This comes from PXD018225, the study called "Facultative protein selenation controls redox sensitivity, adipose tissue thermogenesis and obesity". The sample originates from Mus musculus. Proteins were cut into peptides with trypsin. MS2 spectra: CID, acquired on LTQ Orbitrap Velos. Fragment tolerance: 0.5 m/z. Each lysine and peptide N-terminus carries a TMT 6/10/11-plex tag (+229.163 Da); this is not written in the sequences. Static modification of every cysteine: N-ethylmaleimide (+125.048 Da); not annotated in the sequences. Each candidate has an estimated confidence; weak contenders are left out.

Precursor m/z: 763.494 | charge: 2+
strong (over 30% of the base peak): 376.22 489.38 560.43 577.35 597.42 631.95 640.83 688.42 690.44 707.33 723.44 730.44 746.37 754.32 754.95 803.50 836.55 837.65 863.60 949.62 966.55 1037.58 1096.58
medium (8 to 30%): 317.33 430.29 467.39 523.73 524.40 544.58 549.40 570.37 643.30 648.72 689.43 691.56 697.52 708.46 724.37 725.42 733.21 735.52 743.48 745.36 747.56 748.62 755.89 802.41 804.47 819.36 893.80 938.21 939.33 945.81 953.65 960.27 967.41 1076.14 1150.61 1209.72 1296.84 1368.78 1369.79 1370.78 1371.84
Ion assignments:
376.22,y1 +K
489.38,y2 +L
560.43,y3 +A
723.44,y4 +Y
836.55,y5 +L
949.62,y6 +L
1096.58,y7 +F
1209.72,y8 +L
317.33,b1 +S
430.29,b2 +L
577.35,b3 +F
690.44,b4 +L
803.50,b5 +L
966.55,b6 +Y
1037.58,b7 +A
1150.61,b8 +L
549.40,a3
754.95,precursor-H2O++
691.56,b4 iso1
724.37,y4 iso1
804.47,b5 iso1
837.65,y5 iso1
967.41,b6 iso1
Proposed peptides:
* SLFLLYALK (confidence 99%)
Modified residues: only the fixed ones
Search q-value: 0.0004
From protein: Bifunctional apoptosis regulator (Bfar, Q8R079)
Position in protein: 268-276
Precursor neutral mass: 1524.973 Da
Order not fixed by the main ion series: none